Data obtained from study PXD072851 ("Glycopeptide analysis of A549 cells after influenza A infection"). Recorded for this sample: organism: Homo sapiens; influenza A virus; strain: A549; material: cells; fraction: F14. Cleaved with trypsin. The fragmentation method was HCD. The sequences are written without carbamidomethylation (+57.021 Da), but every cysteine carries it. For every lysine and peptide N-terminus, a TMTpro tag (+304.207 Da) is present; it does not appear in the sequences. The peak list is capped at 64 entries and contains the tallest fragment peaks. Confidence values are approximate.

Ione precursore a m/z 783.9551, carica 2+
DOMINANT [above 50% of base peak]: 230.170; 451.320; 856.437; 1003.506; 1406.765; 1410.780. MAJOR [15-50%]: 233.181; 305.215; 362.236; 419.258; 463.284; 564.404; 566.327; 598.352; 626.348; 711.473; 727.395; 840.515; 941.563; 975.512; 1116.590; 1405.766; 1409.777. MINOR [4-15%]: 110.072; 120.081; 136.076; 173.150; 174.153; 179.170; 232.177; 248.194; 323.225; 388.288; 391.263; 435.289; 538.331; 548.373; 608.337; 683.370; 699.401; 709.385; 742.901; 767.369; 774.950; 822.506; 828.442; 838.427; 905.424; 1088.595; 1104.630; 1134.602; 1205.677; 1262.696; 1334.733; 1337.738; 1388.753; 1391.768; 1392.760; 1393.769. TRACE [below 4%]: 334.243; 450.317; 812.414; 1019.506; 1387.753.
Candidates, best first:
#1 GTYTEFLK (confidence 99%)
Chemical formula: C61[13C]14H117N11[15N]4O20
Calculated mass: 1565.8950 Da
Precursor error: +0.4 ppm
Intensity explained: 57%
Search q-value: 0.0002
Neutral mass: 1565.896 Da
Peak assignments: {"imm. F": 120.08, "imm. Y": 136.08, "tag ion": 305.22, "a1": 334.24, "b1": 362.24, "a2": 435.29, "y1": 451.32, "b2": 463.28, "y2": 564.40, "a3": 598.35, "b3-18": 608.34, "b3": 626.35, "a4": 699.40, "b4-18": 709.39, "y3": 711.47, "b4": 727.40, "p-18^2": 774.95, "y4-18": 822.51, "a5": 828.44, "b5-18": 838.43, "y4": 840.52, "b5": 856.44, "y5": 941.56, "a6": 975.51, "b6": 1003.51, "a7": 1088.60, "y6": 1104.63, "b7": 1116.59, "y7": 1205.68}